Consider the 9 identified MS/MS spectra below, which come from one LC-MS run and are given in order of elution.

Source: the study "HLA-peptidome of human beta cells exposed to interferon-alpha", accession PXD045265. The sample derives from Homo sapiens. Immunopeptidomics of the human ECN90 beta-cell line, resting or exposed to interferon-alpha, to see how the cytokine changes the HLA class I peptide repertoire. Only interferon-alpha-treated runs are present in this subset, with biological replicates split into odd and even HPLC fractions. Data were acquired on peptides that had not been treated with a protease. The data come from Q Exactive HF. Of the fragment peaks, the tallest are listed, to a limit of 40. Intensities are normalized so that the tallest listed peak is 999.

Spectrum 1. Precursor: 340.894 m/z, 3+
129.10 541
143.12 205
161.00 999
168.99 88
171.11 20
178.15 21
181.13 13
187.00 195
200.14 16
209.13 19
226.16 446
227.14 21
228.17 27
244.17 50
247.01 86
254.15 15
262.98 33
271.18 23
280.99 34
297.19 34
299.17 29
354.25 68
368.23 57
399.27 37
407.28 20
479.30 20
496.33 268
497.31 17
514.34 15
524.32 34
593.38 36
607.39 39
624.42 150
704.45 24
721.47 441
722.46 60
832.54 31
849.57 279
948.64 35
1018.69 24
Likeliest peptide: KVAPKRPPK (90%)
PTMs: none
Elemental formula: C47H85N15O10
Organism: Homo sapiens
Residues the ladder does not order: K1-V2, P4-R6, P8-K9
Identified fragments:
129.10 541 y1-H2O+
143.12 205 unassigned
161.00 999 unassigned
168.99 88 unassigned
171.11 20 y3++
178.15 21 unassigned
181.13 13 unassigned
187.00 195 unassigned
200.14 16 unassigned
209.13 19 unassigned
226.16 446 y2-H2O+
227.14 21 y2-NH3+
228.17 27 b2+
244.17 50 y2+
247.01 86 unassigned
254.15 15 unassigned
262.98 33 unassigned
271.18 23 unassigned
280.99 34 unassigned
297.19 34 unassigned
299.17 29 unassigned
354.25 68 unassigned
368.23 57 unassigned
399.27 37 unassigned
407.28 20 unassigned
479.30 20 unassigned
496.33 268 unassigned
497.31 17 unassigned
514.34 15 unassigned
524.32 34 unassigned
593.38 36 unassigned
607.39 39 unassigned
624.42 150 unassigned
704.45 24 unassigned
721.47 441 unassigned
722.46 60 y6+
832.54 31 unassigned
849.57 279 unassigned
948.64 35 unassigned
1018.69 24 unassigned

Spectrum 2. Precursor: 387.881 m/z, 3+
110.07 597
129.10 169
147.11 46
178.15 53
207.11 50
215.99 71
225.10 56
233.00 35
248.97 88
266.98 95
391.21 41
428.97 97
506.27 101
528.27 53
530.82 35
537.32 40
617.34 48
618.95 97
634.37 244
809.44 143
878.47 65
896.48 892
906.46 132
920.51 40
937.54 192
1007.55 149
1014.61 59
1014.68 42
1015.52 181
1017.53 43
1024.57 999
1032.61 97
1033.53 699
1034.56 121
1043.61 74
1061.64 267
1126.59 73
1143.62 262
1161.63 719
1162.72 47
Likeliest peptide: HSFRPAYRK (99%)
PTMs: none
Elemental formula: C53H80N18O12
Organism: Homo sapiens
Residues the ladder does not order: F3-R4, A6-R8
Identified fragments:
110.07 597 immonium H
129.10 169 y1-H2O+
147.11 46 y1+
178.15 53 unassigned
207.11 50 unassigned
215.99 71 unassigned
225.10 56 b2+
233.00 35 unassigned
248.97 88 unassigned
266.98 95 unassigned
391.21 41 int. SFR
428.97 97 unassigned
506.27 101 unassigned
528.27 53 b4+
530.82 35 unassigned
537.32 40 y4+
617.34 48 y5-NH3+
618.95 97 unassigned
634.37 244 y5+
809.44 143 unassigned
878.47 65 unassigned
896.48 892 unassigned
906.46 132 unassigned
920.51 40 y7-NH3+
937.54 192 y7+
1007.55 149 y8-NH3+
1014.61 59 unassigned
1014.68 42 unassigned
1015.52 181 b8+
1017.53 43 unassigned
1024.57 999 y8+
1032.61 97 unassigned
1033.53 699 unassigned
1034.56 121 unassigned
1043.61 74 unassigned
1061.64 267 unassigned
1126.59 73 unassigned
1143.62 262 unassigned
1161.63 719 prec+
1162.72 47 unassigned

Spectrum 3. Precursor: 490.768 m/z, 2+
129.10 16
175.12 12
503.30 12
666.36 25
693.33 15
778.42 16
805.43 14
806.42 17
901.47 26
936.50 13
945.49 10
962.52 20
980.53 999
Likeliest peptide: GTRYGASLR (90%)
PTMs: none
Elemental formula: C41H69N15O13
Organism: Homo sapiens
Residues the ladder does not order: G1-R3, G5-S7
Identified fragments:
129.10 16 unassigned
175.12 12 y1+
503.30 12 y5+
666.36 25 y6+
693.33 15 b7+
778.42 16 a8+
805.43 14 y7-NH3+
806.42 17 b8+
901.47 26 unassigned
936.50 13 unassigned
945.49 10 unassigned
962.52 20 unassigned
980.53 999 prec+

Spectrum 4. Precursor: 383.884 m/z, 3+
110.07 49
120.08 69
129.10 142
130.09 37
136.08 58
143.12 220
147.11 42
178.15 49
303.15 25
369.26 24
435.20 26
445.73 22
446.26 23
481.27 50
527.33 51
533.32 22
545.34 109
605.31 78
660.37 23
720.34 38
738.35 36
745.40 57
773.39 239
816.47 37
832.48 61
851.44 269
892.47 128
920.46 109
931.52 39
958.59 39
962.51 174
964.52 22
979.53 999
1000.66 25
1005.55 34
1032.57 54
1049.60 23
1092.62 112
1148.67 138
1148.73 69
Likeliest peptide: GLYRDERLK (99%)
PTMs: none
Elemental formula: C50H84N16O15
Organism: Homo sapiens
Residues the ladder does not order: E6-R7
Identified fragments:
110.07 49 unassigned
120.08 69 unassigned
129.10 142 y1-H2O+
130.09 37 y1-NH3+
136.08 58 immonium Y
143.12 220 a2+
147.11 42 y1+
178.15 49 unassigned
303.15 25 unassigned
369.26 24 unassigned
435.20 26 int. YRD
445.73 22 b7++
446.26 23 unassigned
481.27 50 y7-H2O++
527.33 51 y4-H2O+
533.32 22 unassigned
545.34 109 y4+
605.31 78 b5+
660.37 23 y5+
720.34 38 unassigned
738.35 36 unassigned
745.40 57 unassigned
773.39 239 unassigned
816.47 37 y6+
832.48 61 unassigned
851.44 269 unassigned
892.47 128 unassigned
920.46 109 unassigned
931.52 39 unassigned
958.59 39 unassigned
962.51 174 y7-NH3+
964.52 22 unassigned
979.53 999 y7+
1000.66 25 unassigned
1005.55 34 unassigned
1032.57 54 unassigned
1049.60 23 unassigned
1092.62 112 y8+
1148.67 138 unassigned
1148.73 69 unassigned

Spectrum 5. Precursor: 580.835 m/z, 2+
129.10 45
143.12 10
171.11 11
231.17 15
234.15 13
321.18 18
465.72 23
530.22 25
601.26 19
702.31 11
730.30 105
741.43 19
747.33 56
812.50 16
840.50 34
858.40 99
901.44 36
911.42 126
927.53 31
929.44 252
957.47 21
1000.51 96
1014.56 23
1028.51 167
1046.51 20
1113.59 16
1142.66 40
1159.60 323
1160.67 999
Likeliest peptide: RLLEAASVSSK (90%)
PTMs: none
Elemental formula: C49H89N15O17
Organism: Homo sapiens
Residues the ladder does not order: R1-S7
Identified fragments:
129.10 45 y1-H2O+
143.12 10 unassigned
171.11 11 unassigned
231.17 15 unassigned
234.15 13 y2+
321.18 18 y3+
465.72 23 unassigned
530.22 25 unassigned
601.26 19 unassigned
702.31 11 unassigned
730.30 105 unassigned
741.43 19 b7+
747.33 56 unassigned
812.50 16 a8+
840.50 34 b8+
858.40 99 unassigned
901.44 36 unassigned
911.42 126 unassigned
927.53 31 b9+
929.44 252 unassigned
957.47 21 unassigned
1000.51 96 unassigned
1014.56 23 b10+
1028.51 167 unassigned
1046.51 20 unassigned
1113.59 16 unassigned
1142.66 40 unassigned
1159.60 323 unassigned
1160.67 999 prec+
Probably co-isolated: REEDAEKAVI (2+, m/z 580.30): 231.17 [y2+], 530.22 [b4+], 601.26 [b5+], 730.30 [b6+], 858.40 [b7+], 929.44 [b8+], 1028.51 [b9+]

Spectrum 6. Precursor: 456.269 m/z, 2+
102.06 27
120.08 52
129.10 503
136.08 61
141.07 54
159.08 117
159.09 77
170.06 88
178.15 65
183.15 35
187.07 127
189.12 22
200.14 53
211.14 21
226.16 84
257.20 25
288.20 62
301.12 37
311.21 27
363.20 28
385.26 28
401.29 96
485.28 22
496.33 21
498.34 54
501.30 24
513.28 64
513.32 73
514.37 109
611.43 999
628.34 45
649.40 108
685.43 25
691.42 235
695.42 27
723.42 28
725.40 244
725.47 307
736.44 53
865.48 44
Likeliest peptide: GENPIIRI (99%)
PTMs: none
Elemental formula: C40H70N12O12
Organism: Homo sapiens
Residues the ladder does not order: G1-E2, R7-I8
Identified fragments:
102.06 27 immonium E
120.08 52 unassigned
129.10 503 unassigned
136.08 61 unassigned
141.07 54 unassigned
159.08 117 a2+
159.09 77 unassigned
170.06 88 unassigned
178.15 65 unassigned
183.15 35 int. PI-CO
187.07 127 b2+
189.12 22 unassigned
200.14 53 unassigned
211.14 21 int. PI
226.16 84 unassigned
257.20 25 unassigned
288.20 62 y2+
301.12 37 b3+
311.21 27 unassigned
363.20 28 unassigned
385.26 28 unassigned
401.29 96 y3+
485.28 22 unassigned
496.33 21 unassigned
498.34 54 unassigned
501.30 24 unassigned
513.28 64 unassigned
513.32 73 unassigned
514.37 109 y4+
611.43 999 y5+
628.34 45 unassigned
649.40 108 unassigned
685.43 25 unassigned
691.42 235 unassigned
695.42 27 unassigned
723.42 28 unassigned
725.40 244 unassigned
725.47 307 y6+
736.44 53 unassigned
865.48 44 unassigned

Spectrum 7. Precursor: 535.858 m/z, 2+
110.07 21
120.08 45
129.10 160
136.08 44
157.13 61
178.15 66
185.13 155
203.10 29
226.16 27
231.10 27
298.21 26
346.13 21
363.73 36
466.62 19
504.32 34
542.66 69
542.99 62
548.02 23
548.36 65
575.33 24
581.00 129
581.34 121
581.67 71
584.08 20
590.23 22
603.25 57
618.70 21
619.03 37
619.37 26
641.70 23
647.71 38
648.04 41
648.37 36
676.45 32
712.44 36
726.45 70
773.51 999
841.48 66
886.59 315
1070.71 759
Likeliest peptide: ALLPKFLLR (99%)
PTMs: none
Elemental formula: C53H91N13O10
Organism: Homo sapiens
Residues the ladder does not order: A1-L2, F6-R9
Identified fragments:
110.07 21 unassigned
120.08 45 immonium F
129.10 160 unassigned
136.08 44 unassigned
157.13 61 a2+
178.15 66 unassigned
185.13 155 b2+
203.10 29 unassigned
226.16 27 int. PK
231.10 27 unassigned
298.21 26 b3+
346.13 21 unassigned
363.73 36 unassigned
466.62 19 unassigned
504.32 34 unassigned
542.66 69 unassigned
542.99 62 unassigned
548.02 23 unassigned
548.36 65 y4+
575.33 24 unassigned
581.00 129 unassigned
581.34 121 unassigned
581.67 71 unassigned
584.08 20 unassigned
590.23 22 unassigned
603.25 57 unassigned
618.70 21 unassigned
619.03 37 unassigned
619.37 26 unassigned
641.70 23 unassigned
647.71 38 unassigned
648.04 41 unassigned
648.37 36 unassigned
676.45 32 y5+
712.44 36 unassigned
726.45 70 unassigned
773.51 999 y6+
841.48 66 unassigned
886.59 315 y7+
1070.71 759 prec+

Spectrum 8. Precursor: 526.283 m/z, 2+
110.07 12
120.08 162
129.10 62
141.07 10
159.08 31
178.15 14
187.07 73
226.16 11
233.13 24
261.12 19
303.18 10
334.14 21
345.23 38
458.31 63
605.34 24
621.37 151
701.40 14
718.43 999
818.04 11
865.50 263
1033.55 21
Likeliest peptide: GEFPYLGRL (99%)
PTMs: none
Elemental formula: C50H74N12O13
Organism: Homo sapiens
Residues the ladder does not order: G1-E2, G7-L9
Identified fragments:
110.07 12 unassigned
120.08 162 immonium F
129.10 62 unassigned
141.07 10 unassigned
159.08 31 a2+
178.15 14 unassigned
187.07 73 b2+
226.16 11 unassigned
233.13 24 int. PY-CO
261.12 19 int. PY
303.18 10 unassigned
334.14 21 b3+
345.23 38 y3+
458.31 63 y4+
605.34 24 unassigned
621.37 151 y5+
701.40 14 y6-NH3+
718.43 999 y6+
818.04 11 unassigned
865.50 263 y7+
1033.55 21 unassigned

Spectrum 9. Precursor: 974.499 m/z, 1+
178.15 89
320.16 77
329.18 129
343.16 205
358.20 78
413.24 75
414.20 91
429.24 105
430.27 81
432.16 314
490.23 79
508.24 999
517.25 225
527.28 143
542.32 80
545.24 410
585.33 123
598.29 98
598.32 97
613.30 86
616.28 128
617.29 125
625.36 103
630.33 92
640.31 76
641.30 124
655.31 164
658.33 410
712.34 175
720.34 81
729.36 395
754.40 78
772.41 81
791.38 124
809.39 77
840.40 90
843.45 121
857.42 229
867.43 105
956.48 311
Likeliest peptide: AMNDILAQV (99%)
PTMs: none
Elemental formula: C41H71N11O14S
Organism: Homo sapiens
Residues the ladder does not order: A1-D4
Identified fragments:
178.15 89 unassigned
320.16 77 unassigned
329.18 129 unassigned
343.16 205 int. NDI
358.20 78 unassigned
413.24 75 y4-NH3+
414.20 91 unassigned
429.24 105 unassigned
430.27 81 y4+
432.16 314 b4+
490.23 79 unassigned
508.24 999 unassigned
517.25 225 a5+
527.28 143 unassigned
542.32 80 unassigned
545.24 410 b5+
585.33 123 unassigned
598.29 98 unassigned
598.32 97 unassigned
613.30 86 unassigned
616.28 128 unassigned
617.29 125 unassigned
625.36 103 unassigned
630.33 92 a6+
640.31 76 b6-H2O+
641.30 124 b6-NH3+
655.31 164 unassigned
658.33 410 b6+
712.34 175 b7-NH3+
720.34 81 unassigned
729.36 395 b7+
754.40 78 unassigned
772.41 81 unassigned
791.38 124 unassigned
809.39 77 unassigned
840.40 90 b8-NH3+
843.45 121 unassigned
857.42 229 b8+
867.43 105 unassigned
956.48 311 unassigned